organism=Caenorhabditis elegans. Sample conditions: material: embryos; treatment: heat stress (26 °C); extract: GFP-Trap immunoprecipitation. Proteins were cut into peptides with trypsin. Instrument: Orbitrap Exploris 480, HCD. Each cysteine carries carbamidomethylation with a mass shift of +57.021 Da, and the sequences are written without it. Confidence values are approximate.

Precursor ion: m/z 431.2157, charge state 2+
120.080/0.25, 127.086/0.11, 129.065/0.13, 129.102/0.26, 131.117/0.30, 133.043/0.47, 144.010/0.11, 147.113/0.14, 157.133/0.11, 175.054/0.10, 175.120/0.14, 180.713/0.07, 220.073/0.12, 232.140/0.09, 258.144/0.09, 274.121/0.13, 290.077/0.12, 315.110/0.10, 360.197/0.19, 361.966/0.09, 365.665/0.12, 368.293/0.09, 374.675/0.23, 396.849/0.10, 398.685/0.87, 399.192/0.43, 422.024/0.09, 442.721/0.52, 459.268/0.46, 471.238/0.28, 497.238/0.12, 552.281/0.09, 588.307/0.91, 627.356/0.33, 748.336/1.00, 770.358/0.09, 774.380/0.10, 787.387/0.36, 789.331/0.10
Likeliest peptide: ICEVQGR
Assignment confidence: 0.99
Modified residues: only the fixed ones | Formula: C34H60N12O12S | Calculated monoisotopic mass: 860.4174 Da | Matched intensity: 40% | Bonds covered: 6 of 6 | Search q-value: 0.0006 | Neutral mass: 860.417 Da | Order not shown by the fragments: none
Ion assignments:
175.120  y1
232.140  y2
360.197  y3
459.268  y4
588.307  y5
748.336  y6
374.675  y6(2+)
274.121  b2
365.665  y6-H2O(2+)
133.043  immonium C(cam)